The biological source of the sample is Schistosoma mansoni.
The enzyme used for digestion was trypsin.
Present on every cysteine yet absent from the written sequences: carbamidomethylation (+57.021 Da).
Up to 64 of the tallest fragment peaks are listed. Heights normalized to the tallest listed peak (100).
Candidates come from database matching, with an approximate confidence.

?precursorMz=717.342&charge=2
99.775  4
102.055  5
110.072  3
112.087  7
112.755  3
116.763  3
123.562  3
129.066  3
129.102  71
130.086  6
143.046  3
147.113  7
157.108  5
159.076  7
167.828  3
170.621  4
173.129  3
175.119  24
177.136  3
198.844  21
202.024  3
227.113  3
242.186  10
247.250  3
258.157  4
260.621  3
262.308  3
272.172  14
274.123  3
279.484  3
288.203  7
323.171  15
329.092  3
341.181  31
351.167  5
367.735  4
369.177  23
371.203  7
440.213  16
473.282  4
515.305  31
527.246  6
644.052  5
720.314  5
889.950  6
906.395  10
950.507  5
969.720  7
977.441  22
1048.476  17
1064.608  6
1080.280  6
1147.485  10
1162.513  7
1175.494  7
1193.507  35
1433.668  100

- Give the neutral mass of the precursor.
  The calculation (m/z − 1.00728) × 2 returns 1432.669 Da.

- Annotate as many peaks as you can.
  imm. R-NH3 112.087 | y(1)-H2O+ 157.108 | y(1)+ 175.119 | y(2)+ 272.172 | a(4)+ 341.181 | b(4)-H2O+ 351.167 | b(4)+ 369.177 | b(5)+ 440.213 | y(4)+ 515.305 | b(6)+ 527.246 | y(8)-NH3+ 977.441 | y(9)-NH3+ 1048.476 | b(11)+ 1162.513 | precursor+ 1433.668

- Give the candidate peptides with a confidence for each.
  - [-17.0265]-QGSIASNYDSRPR (confidence 99%)